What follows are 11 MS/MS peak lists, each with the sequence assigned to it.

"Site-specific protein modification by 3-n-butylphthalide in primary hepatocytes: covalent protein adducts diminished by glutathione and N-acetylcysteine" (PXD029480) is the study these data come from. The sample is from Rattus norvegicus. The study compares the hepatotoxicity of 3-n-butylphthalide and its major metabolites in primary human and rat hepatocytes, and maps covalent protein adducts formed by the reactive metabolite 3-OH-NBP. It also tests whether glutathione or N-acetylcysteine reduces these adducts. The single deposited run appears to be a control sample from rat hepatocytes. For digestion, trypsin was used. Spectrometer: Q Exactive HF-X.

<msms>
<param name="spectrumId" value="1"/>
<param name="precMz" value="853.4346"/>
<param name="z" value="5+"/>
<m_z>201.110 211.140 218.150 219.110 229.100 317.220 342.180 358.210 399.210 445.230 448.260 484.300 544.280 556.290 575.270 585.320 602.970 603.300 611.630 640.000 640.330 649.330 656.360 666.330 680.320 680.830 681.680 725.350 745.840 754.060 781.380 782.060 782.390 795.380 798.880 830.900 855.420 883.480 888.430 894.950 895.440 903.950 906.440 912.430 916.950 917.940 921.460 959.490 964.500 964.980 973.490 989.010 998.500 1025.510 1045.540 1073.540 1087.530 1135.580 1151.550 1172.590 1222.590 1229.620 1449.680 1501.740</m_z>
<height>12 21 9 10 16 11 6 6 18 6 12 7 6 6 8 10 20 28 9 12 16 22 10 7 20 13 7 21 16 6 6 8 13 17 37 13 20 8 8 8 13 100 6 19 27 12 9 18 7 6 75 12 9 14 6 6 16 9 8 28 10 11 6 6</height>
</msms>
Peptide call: AFVTHGGANGIYEAIHHGIPMIGIPLFGEQHDNIAHMVAK
Match probability: 0.99
Other contenders: none close
Error: +1.4 ppm; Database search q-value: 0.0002; Observed mass: 4262.137 Da; Order not fixed by the main ion series: A1-F2, V3-H5, G6-N9, Y12-I15, P25-L26, G28-Q30, N33-I34, A39-K40
Peak annotations: 218.150 [y_2]; 219.110 [b_2]; 229.100 [int. PM]; 317.220 [y_3]; 358.210 [int. PLF]; 445.230 [int. IHHG]; 448.260 [y_4]; 544.280 [int. PLFGE]; 556.290 [b_5]; 585.320 [y_5]; 602.970 [y_16+++]; 603.300 [y_16+++ 13C]; 611.630 [b_18+++]; 649.330 [b_19+++]; 656.360 [y_6]; 681.680 [b_20+++]; 725.350 [y_13++]; 782.060 [b_23+++]; 782.390 [b_23+++ 13C]; 798.880 [y_14++]; 855.420 [b_9]; 883.480 [y_8]; 888.430 [b_17++]; 894.950 [y_16-H2O++]; 895.440 [y_16-NH3++]; 903.950 [y_16++]; 912.430 [b_10]; 916.950 [b_18++]; 921.460 [y_25+++]; 964.500 [b_19-H2O++]; 964.980 [b_19-NH3++]; 973.490 [b_19++]; 989.010 [y_18++]; 998.500 [y_9]; 1025.510 [b_11]; 1045.540 [y_19++]; 1087.530 [b_21++]; 1135.580 [y_10]; 1172.590 [b_23++]; 1449.680 [y_13]; 1501.740 [b_15]

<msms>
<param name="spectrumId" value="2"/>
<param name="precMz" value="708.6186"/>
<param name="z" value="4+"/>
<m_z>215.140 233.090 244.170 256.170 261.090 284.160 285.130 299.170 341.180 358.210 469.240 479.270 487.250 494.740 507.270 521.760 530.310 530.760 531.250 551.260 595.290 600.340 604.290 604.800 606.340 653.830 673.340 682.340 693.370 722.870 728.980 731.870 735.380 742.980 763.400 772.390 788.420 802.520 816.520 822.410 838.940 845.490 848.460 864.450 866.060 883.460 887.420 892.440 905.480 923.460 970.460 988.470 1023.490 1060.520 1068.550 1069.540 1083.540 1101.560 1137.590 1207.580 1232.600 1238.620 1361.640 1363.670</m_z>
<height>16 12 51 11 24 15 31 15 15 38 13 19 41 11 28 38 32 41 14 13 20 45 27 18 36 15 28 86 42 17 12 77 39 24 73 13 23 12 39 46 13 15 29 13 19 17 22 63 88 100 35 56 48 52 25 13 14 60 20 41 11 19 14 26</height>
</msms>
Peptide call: AINAHVELGYSTLVGVFHTEYGALNR
Match probability: 0.99
Other contenders: none close
Error: +1.8 ppm; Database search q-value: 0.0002; Observed mass: 2830.445 Da; Order not fixed by the main ion series: A1-N3, A4-H5, G22-R26
Peak annotations: 215.140 [int. TL]; 299.170 [b_3]; 479.270 [a_5]; 507.270 [b_5]; 521.760 [y_9-H2O++]; 530.310 [y_5]; 530.760 [y_9++]; 595.290 [y_10-H2O++]; 604.290 [y_10++]; 606.340 [b_6]; 653.830 [y_11++]; 673.340 [y_12-H2O++]; 682.340 [y_12++]; 693.370 [y_6]; 722.870 [y_13-H2O++]; 731.870 [y_13++]; 735.380 [b_7]; 763.400 [b_15++]; 788.420 [y_14++]; 822.410 [y_7]; 838.940 [y_15++]; 848.460 [b_8]; 905.480 [b_9]; 923.460 [y_8]; 1060.520 [y_9]; 1068.550 [b_10]; 1137.590 [b_11-H2O]; 1207.580 [y_10]; 1238.620 [b_12-H2O]; 1363.670 [y_12]

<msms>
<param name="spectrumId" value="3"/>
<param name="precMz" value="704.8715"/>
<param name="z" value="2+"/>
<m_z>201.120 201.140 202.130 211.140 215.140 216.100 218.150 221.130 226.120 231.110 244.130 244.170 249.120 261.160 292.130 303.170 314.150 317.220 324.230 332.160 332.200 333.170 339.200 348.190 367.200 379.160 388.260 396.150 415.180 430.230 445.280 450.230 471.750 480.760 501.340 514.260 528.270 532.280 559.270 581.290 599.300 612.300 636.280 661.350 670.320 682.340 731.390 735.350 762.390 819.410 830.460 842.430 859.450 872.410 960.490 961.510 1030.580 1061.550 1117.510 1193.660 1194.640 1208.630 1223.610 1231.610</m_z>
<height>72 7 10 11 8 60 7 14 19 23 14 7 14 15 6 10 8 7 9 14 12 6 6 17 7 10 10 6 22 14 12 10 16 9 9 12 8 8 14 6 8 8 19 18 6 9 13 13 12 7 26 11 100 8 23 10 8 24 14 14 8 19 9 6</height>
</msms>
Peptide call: SIFTTPTSELANK
Match probability: 0.99
Other contenders: none close
Error: +2.8 ppm; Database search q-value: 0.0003; Observed mass: 1407.728 Da; Order not fixed by the main ion series: S1-I2, S8-E9, L10-A11, N12-K13
Peak annotations: 201.120 [b_2]; 244.130 [y_2-NH3]; 261.160 [y_2]; 348.190 [b_3]; 415.180 [int. PTSE]; 430.230 [y_8++]; 445.280 [y_4]; 471.750 [y_9-H2O++]; 480.760 [y_9++]; 528.270 [int. PTSEL]; 532.280 [b_5-H2O]; 599.300 [int. PTSELA]; 661.350 [y_6]; 762.390 [y_7]; 842.430 [y_8-NH3]; 859.450 [y_8]; 960.490 [y_9]; 1061.550 [y_10]; 1208.630 [y_11]

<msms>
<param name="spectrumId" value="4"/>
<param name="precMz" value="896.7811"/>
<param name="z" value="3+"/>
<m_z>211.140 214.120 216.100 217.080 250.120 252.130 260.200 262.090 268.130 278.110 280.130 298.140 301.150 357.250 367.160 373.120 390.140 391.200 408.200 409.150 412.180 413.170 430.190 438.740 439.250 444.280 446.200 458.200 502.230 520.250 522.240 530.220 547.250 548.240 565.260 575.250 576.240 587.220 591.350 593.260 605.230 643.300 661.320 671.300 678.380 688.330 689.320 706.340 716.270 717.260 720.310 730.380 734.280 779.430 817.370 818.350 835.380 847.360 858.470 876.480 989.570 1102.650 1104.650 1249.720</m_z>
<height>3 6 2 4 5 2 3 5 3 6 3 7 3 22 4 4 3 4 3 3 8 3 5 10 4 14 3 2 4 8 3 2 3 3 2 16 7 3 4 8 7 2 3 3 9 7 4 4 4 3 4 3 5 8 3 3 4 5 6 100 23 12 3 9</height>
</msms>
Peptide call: ESVNYLESQQNM[+15.9949]FLIPTSFSPLK
Match probability: 0.99
Other contenders: none close
Error: +2.3 ppm; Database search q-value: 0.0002; Observed mass: 2687.321 Da; Order not fixed by the main ion series: E1-S2, V3-N4, S8-M12, L22-K23
Peak annotations: 214.120 [int. VN]; 216.100 [int. SQ]; 217.080 [b_2]; 260.200 [y_2]; 298.140 [b_3-H2O]; 301.150 [int. SVN]; 357.250 [y_3]; 391.200 [int. NYL]; 412.180 [b_4-H2O]; 413.170 [b_4-NH3]; 430.190 [b_4]; 438.740 [y_8++]; 444.280 [y_4]; 458.200 [int. SQQN]; 522.240 [int. NM[+15.9949]FL]; 565.260 [a_5]; 575.250 [b_5-H2O]; 576.240 [b_5-NH3]; 591.350 [y_5]; 593.260 [b_5]; 678.380 [y_6]; 688.330 [b_6-H2O]; 689.320 [b_6-NH3]; 706.340 [b_6]; 779.430 [y_7]; 817.370 [b_7-H2O]; 818.350 [b_7-NH3]; 835.380 [b_7]; 858.470 [y_8-H2O]; 876.480 [y_8]; 989.570 [y_9]; 1102.650 [y_10]; 1249.720 [y_11]

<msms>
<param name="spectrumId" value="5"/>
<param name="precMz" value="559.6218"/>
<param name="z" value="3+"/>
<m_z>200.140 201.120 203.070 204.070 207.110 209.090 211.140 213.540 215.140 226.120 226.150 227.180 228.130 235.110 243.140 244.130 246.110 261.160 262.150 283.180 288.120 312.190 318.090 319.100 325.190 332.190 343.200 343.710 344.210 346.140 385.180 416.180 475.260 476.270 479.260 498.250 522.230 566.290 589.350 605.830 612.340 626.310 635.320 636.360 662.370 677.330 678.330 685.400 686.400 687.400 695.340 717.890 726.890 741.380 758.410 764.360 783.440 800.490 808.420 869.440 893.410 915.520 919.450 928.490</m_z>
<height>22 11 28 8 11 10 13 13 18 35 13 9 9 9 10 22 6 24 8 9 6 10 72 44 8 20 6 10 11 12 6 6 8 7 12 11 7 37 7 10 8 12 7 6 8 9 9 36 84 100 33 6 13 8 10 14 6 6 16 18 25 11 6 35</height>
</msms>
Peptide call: DKPLTGEQIESFANK
Match probability: 0.99
Other contenders: none close
Error: +1.1 ppm; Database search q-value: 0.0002; Observed mass: 1675.844 Da; Order not fixed by the main ion series: D1-K2, P3-G6, N14-K15
Peak annotations: 226.120 [b_2-H2O]; 244.130 [b_2]; 261.160 [y_2]; 288.120 [int. TGE]; 312.190 [int. PLT]; 332.190 [y_3]; 416.180 [int. TGEQ]; 479.260 [y_4]; 566.290 [y_5]; 612.340 [b_6]; 677.330 [y_6-H2O]; 695.340 [y_6]; 741.380 [b_7]; 808.420 [y_7]; 869.440 [b_8]; 919.450 [y_8-NH3]

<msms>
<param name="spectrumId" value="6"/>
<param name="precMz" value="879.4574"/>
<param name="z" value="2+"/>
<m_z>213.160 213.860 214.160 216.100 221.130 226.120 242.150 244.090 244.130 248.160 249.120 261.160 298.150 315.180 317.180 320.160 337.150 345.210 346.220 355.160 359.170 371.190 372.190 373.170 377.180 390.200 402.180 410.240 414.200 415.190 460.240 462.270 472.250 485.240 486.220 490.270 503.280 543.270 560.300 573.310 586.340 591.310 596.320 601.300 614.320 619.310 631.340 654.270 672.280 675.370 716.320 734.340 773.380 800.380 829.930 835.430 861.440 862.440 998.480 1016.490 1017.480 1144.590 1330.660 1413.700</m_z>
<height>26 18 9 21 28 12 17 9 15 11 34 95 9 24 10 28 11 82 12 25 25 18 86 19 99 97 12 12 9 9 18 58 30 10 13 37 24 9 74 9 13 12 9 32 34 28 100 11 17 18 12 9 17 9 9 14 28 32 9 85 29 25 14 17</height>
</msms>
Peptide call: VLSQWKPEDSKDPTK
Match probability: 0.99
Other contenders: none close
Error: +0.4 ppm; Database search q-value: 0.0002; Observed mass: 1756.900 Da; Order not fixed by the main ion series: S3-Q4, P7-D9, S10-K11, T14-K15
Peak annotations: 213.160 [b_2]; 248.160 [y_2]; 345.210 [y_3]; 402.180 [int. SQW]; 410.240 [b_4-H2O]; 460.240 [y_4]; 596.320 [b_5-H2O]; 672.280 [int. PEDSKD]; 675.370 [y_6]; 773.380 [y_13++]; 829.930 [y_14++]; 998.480 [y_9-H2O]; 1016.490 [y_9]; 1144.590 [y_10]; 1330.660 [y_11]; 1413.700 [b_12]

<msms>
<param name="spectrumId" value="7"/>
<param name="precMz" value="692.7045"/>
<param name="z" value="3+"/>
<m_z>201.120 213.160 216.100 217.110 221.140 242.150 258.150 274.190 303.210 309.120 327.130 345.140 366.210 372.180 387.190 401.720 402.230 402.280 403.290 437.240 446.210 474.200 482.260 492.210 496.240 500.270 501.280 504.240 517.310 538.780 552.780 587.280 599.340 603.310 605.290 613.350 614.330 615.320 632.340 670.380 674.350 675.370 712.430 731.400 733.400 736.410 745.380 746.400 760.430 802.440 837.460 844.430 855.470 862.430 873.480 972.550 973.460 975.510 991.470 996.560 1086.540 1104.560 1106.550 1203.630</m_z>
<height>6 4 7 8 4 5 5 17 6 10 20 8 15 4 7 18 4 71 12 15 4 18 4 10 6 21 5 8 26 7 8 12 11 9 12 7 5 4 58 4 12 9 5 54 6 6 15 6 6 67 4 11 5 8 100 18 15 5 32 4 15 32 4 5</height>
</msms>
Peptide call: ESQFLKEELVAAVDDVRK
Match probability: 0.99
Other contenders: none close
Error: +0.9 ppm; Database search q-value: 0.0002; Observed mass: 2075.092 Da; Order not fixed by the main ion series: E1-Q3, R17-K18
Peak annotations: 213.160 [int. LV]; 216.100 [int. SQ]; 242.150 [int. VAA]; 303.210 [y_2]; 327.130 [b_3-H2O]; 345.140 [b_3]; 366.210 [y_6++]; 387.190 [int. KEE]; 401.720 [y_7++]; 402.280 [y_3]; 437.240 [y_8++]; 474.200 [b_4-H2O]; 492.210 [b_4]; 496.240 [b_8++]; 500.270 [int. LKEE]; 517.310 [y_4]; 552.780 [b_9++]; 587.280 [b_5-H2O]; 605.290 [b_5]; 614.330 [y_5-H2O]; 615.320 [y_5-NH3]; 632.340 [y_5]; 731.400 [y_6]; 733.400 [b_6]; 736.410 [y_13++]; 802.440 [y_7]; 844.430 [b_7-H2O]; 855.470 [y_8-H2O]; 862.430 [b_7]; 873.480 [y_8]; 972.550 [y_9]; 973.460 [b_8-H2O]; 991.470 [b_8]; 1086.540 [b_9-H2O]; 1104.560 [b_9]; 1203.630 [b_10]

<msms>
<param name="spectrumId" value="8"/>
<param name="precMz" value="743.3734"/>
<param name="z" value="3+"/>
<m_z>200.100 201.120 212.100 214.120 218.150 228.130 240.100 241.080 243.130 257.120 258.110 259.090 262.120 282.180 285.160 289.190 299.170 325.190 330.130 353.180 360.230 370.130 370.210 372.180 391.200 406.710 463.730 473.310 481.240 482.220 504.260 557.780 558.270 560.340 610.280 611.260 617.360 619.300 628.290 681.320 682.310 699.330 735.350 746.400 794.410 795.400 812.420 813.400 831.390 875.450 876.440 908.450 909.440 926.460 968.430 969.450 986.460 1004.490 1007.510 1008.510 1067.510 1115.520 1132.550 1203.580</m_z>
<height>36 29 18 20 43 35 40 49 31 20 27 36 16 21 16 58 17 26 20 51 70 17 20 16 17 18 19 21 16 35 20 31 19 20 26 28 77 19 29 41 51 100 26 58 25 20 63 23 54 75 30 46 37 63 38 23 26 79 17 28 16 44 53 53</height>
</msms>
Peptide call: QQLEEALNVAQEEEGSLAAAK
Match probability: 0.99
Other contenders: none close
Error: +0.7 ppm; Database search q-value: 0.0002; Observed mass: 2227.098 Da; Order not fixed by the main ion series: A20-K21
Peak annotations: 201.120 [y_2-NH3]; 214.120 [int. NV]; 218.150 [y_2]; 240.100 [b_2-NH3]; 257.120 [b_2]; 258.110 [int. QE]; 289.190 [y_3]; 299.170 [int. ALN]; 330.130 [int. EEA]; 353.180 [b_3-NH3]; 360.230 [y_4]; 370.210 [b_3]; 473.310 [y_5]; 481.240 [b_4-H2O]; 482.220 [b_4-NH3]; 557.780 [y_11-H2O++]; 558.270 [y_11-NH3++]; 560.340 [y_6]; 610.280 [b_5-H2O]; 611.260 [b_5-NH3]; 617.360 [y_7]; 628.290 [b_5]; 681.320 [b_6-H2O]; 682.310 [b_6-NH3]; 699.330 [b_6]; 746.400 [y_8]; 794.410 [b_7-H2O]; 795.400 [b_7-NH3]; 812.420 [b_7]; 875.450 [y_9]; 908.450 [b_8-H2O]; 909.440 [b_8-NH3]; 926.460 [b_8]; 986.460 [y_10-H2O]; 1004.490 [y_10]; 1007.510 [b_9-H2O]; 1008.510 [b_9-NH3]; 1115.520 [y_11-NH3]; 1132.550 [y_11]; 1203.580 [y_12]

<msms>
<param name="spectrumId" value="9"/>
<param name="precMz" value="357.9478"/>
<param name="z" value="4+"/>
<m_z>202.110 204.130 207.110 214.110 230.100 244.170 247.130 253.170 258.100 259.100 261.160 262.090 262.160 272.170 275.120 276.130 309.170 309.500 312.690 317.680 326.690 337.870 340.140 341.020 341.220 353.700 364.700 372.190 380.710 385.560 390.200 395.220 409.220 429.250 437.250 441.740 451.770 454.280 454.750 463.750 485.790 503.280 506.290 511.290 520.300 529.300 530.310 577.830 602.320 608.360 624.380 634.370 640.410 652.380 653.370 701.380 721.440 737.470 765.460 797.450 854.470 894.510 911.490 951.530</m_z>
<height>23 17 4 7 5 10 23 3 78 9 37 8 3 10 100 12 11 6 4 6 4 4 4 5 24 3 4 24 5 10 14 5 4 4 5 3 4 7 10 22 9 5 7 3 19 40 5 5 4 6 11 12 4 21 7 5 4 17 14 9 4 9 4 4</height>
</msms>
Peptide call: HHPSIRPTLEGGK
Match probability: 0.99
Other contenders: none close
Error: -0.9 ppm; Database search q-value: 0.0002; Observed mass: 1427.762 Da; Order not fixed by the main ion series: P7-T8, G12-K13
Peak annotations: 247.130 [a_2]; 261.160 [y_3]; 275.120 [b_2]; 309.500 [b_8+++]; 364.700 [b_6++]; 372.190 [y_4-H2O]; 385.560 [y_11+++]; 390.200 [y_4]; 409.220 [b_11+++]; 429.250 [y_8++]; 454.280 [int. PSIR]; 454.750 [b_8-H2O++]; 463.750 [b_8++]; 485.790 [y_9++]; 503.280 [y_5]; 511.290 [b_9-H2O++]; 520.300 [b_9++]; 529.300 [y_10++]; 577.830 [y_11++]; 652.380 [int. PSIRPT]; 701.380 [y_7]

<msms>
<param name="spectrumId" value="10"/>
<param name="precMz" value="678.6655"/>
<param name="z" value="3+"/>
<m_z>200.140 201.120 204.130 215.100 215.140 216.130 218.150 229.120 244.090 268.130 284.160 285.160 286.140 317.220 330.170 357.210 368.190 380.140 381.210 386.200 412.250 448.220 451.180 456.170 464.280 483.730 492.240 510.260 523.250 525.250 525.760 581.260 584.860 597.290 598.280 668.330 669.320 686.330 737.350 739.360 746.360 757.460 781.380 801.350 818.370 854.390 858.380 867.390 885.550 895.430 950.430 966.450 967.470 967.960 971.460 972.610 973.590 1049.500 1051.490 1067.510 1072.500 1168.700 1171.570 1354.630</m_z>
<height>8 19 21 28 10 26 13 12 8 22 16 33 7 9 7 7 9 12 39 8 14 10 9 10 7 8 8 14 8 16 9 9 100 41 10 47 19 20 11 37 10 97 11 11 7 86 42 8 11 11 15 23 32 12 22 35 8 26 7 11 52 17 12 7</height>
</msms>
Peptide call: VDQSLHTNATLDAASEYAK
Match probability: 0.99
Other contenders: none close
Error: +2.2 ppm; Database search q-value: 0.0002; Observed mass: 2032.975 Da; Order not fixed by the main ion series: Q3-L5, A18-K19
Peak annotations: 200.140 [y_2-H2O]; 201.120 [y_2-NH3]; 215.100 [b_2]; 215.140 [int. TL]; 218.150 [y_2]; 229.120 [int. LD]; 381.210 [y_3]; 448.220 [b_8++]; 451.180 [int. ASEY]; 483.730 [b_9++]; 492.240 [y_4-H2O]; 510.260 [y_4]; 525.250 [b_10-H2O++]; 525.760 [y_10-H2O++]; 597.290 [y_5]; 668.330 [y_6]; 669.320 [y_13-NH3++]; 737.350 [y_14-H2O++]; 739.360 [y_7]; 746.360 [y_14++]; 781.380 [b_7]; 818.370 [b_16-H2O++]; 854.390 [y_8]; 895.430 [b_8]; 950.430 [y_9-NH3]; 966.450 [b_9]; 967.470 [y_9]; 967.960 [y_18++]; 1049.500 [b_10-H2O]; 1051.490 [y_10-NH3]; 1067.510 [b_10]; 1354.630 [y_13]

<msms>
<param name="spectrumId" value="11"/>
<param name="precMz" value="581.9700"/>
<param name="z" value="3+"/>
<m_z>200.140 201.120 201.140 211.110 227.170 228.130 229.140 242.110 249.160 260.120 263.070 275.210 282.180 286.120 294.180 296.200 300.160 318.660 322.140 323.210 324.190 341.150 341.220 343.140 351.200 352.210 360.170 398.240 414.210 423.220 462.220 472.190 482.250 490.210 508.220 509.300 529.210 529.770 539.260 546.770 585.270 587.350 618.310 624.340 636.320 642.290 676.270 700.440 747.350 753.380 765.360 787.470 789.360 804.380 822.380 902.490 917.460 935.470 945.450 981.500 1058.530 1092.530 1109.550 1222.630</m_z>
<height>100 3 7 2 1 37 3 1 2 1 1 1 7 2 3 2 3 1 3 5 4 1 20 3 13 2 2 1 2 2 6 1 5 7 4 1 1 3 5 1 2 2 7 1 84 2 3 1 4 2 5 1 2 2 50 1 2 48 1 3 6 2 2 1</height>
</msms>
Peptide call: VTSAYLQDIEDAYKK
Match probability: 0.90
Other contenders: none close
Error: +8.9 ppm; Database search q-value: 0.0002; Observed mass: 1742.888 Da; Order not fixed by the main ion series: V1-T2, S3-Y5, D8-I9, A12-Y13
Peak annotations: 201.120 [b_2]; 275.210 [y_2]; 482.250 [y_8-H2O++]; 509.300 [y_4]; 546.770 [y_9-NH3++]; 624.340 [y_5]; 753.380 [y_6]; 981.500 [y_8]; 1092.530 [y_9-NH3]; 1109.550 [y_9]; 1222.630 [y_10]